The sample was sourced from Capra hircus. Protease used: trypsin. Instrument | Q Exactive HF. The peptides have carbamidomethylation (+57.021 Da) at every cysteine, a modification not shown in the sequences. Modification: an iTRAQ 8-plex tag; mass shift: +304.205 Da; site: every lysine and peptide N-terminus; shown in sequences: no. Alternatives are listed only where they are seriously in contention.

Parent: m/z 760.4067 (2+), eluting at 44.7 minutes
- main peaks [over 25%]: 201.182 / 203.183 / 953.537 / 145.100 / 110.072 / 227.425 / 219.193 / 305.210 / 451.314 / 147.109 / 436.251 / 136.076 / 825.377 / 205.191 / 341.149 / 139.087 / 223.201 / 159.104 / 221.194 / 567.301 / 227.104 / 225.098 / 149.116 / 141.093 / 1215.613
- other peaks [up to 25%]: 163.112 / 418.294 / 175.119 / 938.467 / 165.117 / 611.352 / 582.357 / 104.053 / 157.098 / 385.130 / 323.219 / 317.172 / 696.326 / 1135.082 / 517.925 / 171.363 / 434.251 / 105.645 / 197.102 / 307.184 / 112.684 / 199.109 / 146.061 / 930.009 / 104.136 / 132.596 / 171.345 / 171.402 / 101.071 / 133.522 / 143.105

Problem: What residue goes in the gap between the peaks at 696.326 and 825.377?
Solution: The step is 129.051; glutamate (E) has residue mass 129.043 and matches it.

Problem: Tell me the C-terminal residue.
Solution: Lysine, written K.

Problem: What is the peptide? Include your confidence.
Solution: MMEEIMK (confidence 0.98)

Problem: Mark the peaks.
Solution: 104.05 imm. M | 305.21 intact tag | 436.25 b1 | 451.31 y1 | 567.30 b2 | 582.36 y2 | 696.33 b3 | 825.38 b4 | 938.47 b5 | 953.54 y5

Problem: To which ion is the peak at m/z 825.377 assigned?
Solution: You are looking at b4 at m/z 825.377, which corresponds to the first 4 residues (MMEE), charge 1+.

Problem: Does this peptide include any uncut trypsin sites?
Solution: Zero.

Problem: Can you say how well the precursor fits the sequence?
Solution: Against the calculated m/z of 760.4108, the error is -5.3 ppm.

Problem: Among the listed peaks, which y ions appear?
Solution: y1, y2 and y5.